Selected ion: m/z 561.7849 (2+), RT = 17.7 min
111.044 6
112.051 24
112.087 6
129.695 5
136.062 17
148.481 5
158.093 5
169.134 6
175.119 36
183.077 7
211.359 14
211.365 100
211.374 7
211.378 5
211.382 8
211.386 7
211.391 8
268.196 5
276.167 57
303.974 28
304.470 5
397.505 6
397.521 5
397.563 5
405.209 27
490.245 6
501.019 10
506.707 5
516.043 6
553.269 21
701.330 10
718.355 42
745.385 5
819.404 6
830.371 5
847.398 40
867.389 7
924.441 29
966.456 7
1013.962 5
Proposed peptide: RVAM[Dioxidation]IDETR
Probability correct: 0.90
Mods: dioxidation on M4 | Calculated monoisotopic mass: 1121.5499 Da | Cleavages seen: 6 of 8 | Protein: MICOS complex subunit Mic60 (Immt, Q8CAQ8) | Location: 643-651 | Taxon: Mus musculus | Measured neutral mass: 1121.555 Da | Order not fixed by the main ion series: A3-M4, I5-D6
Identified fragments:
111.044 6 ?
112.051 24 ?
112.087 6 imm(R-NH3)
129.695 5 ?
136.062 17 ?
148.481 5 ?
158.093 5 y1-NH3
169.134 6 ?
175.119 36 y1
183.077 7 ?
211.359 14 ?
211.365 100 ?
211.374 7 ?
211.378 5 ?
211.382 8 ?
211.386 7 ?
211.391 8 ?
268.196 5 ?
276.167 57 y2
303.974 28 ?
304.470 5 ?
397.505 6 ?
397.521 5 ?
397.563 5 ?
405.209 27 y3
490.245 6 b4
501.019 10 ?
506.707 5 ?
516.043 6 ?
553.269 21 precursor-NH3 2+
701.330 10 b6-NH3
718.355 42 b6
745.385 5 ?
819.404 6 a7
830.371 5 b7-NH3
847.398 40 b7
867.389 7 y7
924.441 29 ?
966.456 7 y8
1013.962 5 ?

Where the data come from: The sample was sourced from Mus musculus. Sample conditions: material: brain hemisphere dissociated cells; genotype: wild type (R6/2 littermate); treatment: not cross-linked; extract: oligo(dT) pull-down of RNA-bound peptides; method: Q Exactive HF, C18 nanoLC, DDA. Proteolysis was carried out with trypsin. Fragmentation: HCD.